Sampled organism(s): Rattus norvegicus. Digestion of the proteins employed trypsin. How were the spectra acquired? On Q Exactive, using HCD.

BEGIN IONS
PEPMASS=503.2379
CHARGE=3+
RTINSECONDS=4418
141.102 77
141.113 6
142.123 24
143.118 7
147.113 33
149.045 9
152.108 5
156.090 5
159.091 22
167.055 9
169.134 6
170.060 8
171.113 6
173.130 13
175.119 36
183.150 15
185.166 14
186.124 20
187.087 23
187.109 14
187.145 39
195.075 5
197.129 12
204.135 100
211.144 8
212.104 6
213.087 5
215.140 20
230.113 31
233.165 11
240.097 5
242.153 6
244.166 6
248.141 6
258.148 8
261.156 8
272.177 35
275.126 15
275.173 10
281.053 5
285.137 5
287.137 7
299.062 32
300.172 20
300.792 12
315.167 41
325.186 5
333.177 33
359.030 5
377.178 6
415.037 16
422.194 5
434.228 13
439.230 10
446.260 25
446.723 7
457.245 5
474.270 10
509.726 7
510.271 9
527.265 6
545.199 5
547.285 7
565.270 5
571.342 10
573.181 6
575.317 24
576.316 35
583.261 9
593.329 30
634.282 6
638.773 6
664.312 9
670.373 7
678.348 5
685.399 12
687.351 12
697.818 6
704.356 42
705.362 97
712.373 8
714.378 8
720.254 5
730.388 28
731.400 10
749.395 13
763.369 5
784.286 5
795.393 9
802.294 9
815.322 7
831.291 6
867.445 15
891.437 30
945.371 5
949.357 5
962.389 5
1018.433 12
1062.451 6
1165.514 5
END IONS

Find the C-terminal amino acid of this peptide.
Residue: lysine (K).

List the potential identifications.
{"ITQFC(+47.98)HHFLEGK": "90%"}

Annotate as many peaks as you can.
147.113 (y1) | 186.124 (y2-18) | 187.109 (y2-17) | 187.145 (a2) | 197.129 (b2-18) | 204.135 (y2) | 215.140 (b2) | 315.167 (y3-18) | 325.186 (b3-18) | 333.177 (y3) | 422.194 (internal HHF) | 434.228 (y7^2) | 446.260 (y4) | 509.726 (y8^2) | 527.265 (internal HFLE) | 575.317 (y5-18) | 583.261 (y9^2) | 593.329 (y5) | 638.773 (y10-17^2) | 697.818 (y11^2) | 712.373 (y6-18) | 730.388 (y6) | 867.445 (y7) | 1018.433 (y8) | 1062.451 (b8) | 1165.514 (y9)